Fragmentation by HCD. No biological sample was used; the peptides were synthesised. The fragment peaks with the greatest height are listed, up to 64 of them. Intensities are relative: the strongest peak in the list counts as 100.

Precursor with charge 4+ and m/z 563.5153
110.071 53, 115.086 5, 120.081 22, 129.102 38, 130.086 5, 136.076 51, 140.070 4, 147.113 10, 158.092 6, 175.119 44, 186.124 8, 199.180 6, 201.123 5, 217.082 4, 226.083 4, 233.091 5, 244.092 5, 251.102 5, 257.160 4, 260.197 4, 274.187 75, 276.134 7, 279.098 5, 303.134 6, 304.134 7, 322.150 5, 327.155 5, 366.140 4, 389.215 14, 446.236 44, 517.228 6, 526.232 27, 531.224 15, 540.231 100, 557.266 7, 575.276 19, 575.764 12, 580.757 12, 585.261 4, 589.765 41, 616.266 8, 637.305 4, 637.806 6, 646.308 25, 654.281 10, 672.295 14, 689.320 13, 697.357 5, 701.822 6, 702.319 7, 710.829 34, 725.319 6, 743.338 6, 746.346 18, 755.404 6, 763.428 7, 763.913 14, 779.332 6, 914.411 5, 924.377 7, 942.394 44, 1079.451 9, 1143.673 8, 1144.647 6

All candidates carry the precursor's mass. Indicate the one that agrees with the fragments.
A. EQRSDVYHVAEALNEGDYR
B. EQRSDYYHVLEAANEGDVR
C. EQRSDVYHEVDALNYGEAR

B fits best. b and y ions matched: 2 for A, 15 for B and 2 for C.

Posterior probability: 0.99
Annotation: [(175.119, "y1"), (274.187, "y2"), (389.215, "y3"), (446.236, "y4"), (575.276, "y5"), (689.320, "y6"), (616.266, "b5"), (779.332, "b6"), (942.394, "b7"), (1079.451, "b8"), (540.231, "b8++"), (589.765, "b9++"), (646.308, "b10++"), (710.829, "b11++"), (746.346, "b12++"), (158.092, "y1-NH3"), (257.160, "y2-NH3"), (557.266, "y5-H2O"), (672.295, "y6-NH3"), (743.338, "y7-NH3"), (924.377, "b7-H2O"), (531.224, "b8-H2O++"), (580.757, "b9-H2O++"), (637.305, "b10-H2O++"), (701.822, "b11-H2O++"), (702.319, "b11-NH3++"), (226.083, "int(NE-H2O)"), (244.092, "int(NE)"), (251.102, "int(DY-CO)"), (279.098, "int(DY)"), (110.071, "immonium H"), (136.076, "immonium Y"), (637.806, "b10-H2O++ isotope")]